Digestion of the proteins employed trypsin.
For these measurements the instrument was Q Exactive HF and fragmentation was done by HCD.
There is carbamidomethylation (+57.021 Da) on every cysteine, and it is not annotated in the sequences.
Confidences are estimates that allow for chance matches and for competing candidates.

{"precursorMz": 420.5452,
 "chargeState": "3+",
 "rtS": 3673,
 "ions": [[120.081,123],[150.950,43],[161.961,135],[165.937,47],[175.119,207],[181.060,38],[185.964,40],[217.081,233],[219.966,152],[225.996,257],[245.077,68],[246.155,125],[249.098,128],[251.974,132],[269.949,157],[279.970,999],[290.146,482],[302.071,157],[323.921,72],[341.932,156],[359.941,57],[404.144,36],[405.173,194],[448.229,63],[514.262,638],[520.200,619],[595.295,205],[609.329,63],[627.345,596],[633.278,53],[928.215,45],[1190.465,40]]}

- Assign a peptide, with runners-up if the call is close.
  ERLDLLDDDR
Est. probability: 99%

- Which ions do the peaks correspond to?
  175.119	y1
290.146	y2
405.173	y3
520.200	y4
633.278	y5
514.262	b4
627.345	b5
609.329	b5-H2O

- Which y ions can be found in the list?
  y1, y2, y3, y4 and y5.

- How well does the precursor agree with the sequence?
  The calculated m/z is 420.5457, so the error is -1.2 ppm.